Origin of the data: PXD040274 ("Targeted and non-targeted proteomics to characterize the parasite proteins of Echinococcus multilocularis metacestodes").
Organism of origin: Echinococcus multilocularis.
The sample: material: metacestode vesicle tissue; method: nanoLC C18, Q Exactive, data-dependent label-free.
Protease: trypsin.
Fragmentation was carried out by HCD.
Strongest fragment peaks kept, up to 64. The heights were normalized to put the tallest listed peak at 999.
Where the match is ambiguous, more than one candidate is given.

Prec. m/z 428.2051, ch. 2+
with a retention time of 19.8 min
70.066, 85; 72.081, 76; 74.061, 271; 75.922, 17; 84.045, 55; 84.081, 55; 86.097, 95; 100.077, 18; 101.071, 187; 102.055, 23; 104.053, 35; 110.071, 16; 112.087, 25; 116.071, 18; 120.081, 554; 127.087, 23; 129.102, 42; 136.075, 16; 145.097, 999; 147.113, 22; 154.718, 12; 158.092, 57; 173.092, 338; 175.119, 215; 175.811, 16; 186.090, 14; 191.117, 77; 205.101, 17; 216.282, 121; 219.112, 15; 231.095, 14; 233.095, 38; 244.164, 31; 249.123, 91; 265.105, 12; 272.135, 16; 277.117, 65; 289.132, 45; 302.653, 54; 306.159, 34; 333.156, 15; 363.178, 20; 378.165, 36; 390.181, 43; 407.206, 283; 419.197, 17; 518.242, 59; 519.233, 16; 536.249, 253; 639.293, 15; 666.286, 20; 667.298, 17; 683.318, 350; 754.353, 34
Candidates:
  TAFETMR | firm, 99%
Calculated monoisotopic mass: 854.3956 Da
Share of listed intensity explained: 80%
Species: Echinococcus multilocularis
Precursor neutral mass: 854.396 Da
Peak assignments: 145.10 (a2), 120.08 (Imm-F), 683.32 (y5), 173.09 (b2), 407.21 (y3), 74.06 (a1), 536.25 (y4), 175.12 (y1), 249.12 (internal FE-CO), 191.12 (internal AF-CO), 277.12 (internal FE), 518.24 (y4-H2O), 158.09 (y1-NH3), 84.05 (Imm-E-H2O), 289.13 (y2-NH3), 390.18 (y3-NH3), 233.10 (internal TM), 378.17 (internal FET), 104.05 (Imm-M), 754.35 (y6), 306.16 (y2), 112.09 (Imm-R-NH3), 102.06 (Imm-E), 666.29 (y5-NH3), 205.10 (internal TM-CO), 419.20 (parent-H2O++), 219.11 (internal AF), 333.16 (y5-H2O++)